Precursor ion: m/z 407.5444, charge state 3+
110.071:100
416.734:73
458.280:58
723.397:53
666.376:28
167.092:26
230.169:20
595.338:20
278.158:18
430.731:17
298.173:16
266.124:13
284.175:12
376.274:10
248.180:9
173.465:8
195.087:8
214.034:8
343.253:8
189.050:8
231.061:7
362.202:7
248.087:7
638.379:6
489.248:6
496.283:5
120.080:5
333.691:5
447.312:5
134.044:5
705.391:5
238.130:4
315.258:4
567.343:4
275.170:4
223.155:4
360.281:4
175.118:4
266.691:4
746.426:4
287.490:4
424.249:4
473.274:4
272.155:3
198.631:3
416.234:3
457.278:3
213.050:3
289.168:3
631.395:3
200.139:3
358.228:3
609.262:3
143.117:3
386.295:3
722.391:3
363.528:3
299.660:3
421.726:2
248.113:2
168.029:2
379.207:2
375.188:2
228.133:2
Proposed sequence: [+229.1629]-IDHAGHIND
Conf.: confident
Monoisotopic mass: 1219.6148 Da | Protein: Alkaline phosphatase (CTHT_0027060, G0S6W0) | Species: Chaetomium thermophilum | Termini: one end was not made by the enzyme | Stretches of unproven order: none
Peak annotations:
m/z 110.07: imm. H
m/z 134.04: y1
m/z 167.09: int(GH-28)
m/z 195.09: int(GH)
m/z 200.14: int(IN-28)
m/z 228.13: int(IN)
m/z 230.17: tag ion
m/z 231.06: y2-17
m/z 248.09: y2
m/z 266.12: int(HAG)
m/z 289.17: b3-18(2+)
m/z 298.17: b3(2+)
m/z 315.26: a1
m/z 333.69: b4(2+)
m/z 343.25: b1
m/z 362.20: b5(2+)
m/z 379.21: int(AGHI)
m/z 421.73: b6-18(2+)
m/z 430.73: b6(2+)
m/z 458.28: b2
m/z 567.34: a3
m/z 595.34: b3
m/z 609.26: y6-17
m/z 638.38: a4
m/z 666.38: b4
m/z 705.39: b5-18
m/z 723.40: b5

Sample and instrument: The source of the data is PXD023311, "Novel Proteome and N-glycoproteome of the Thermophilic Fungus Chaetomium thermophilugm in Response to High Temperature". The sample comes from Thermochaetoides thermophila. The sample: strain: CGMCC 3.17990; material: mycelium; medium: CCM medium; time: 3 days growth; temperature: 30, 50 and 55 °C mixed in one TMT set; fraction: 2. Proteolytic enzyme: trypsin. Spectra were recorded on Q Exactive Plus using HCD fragmentation.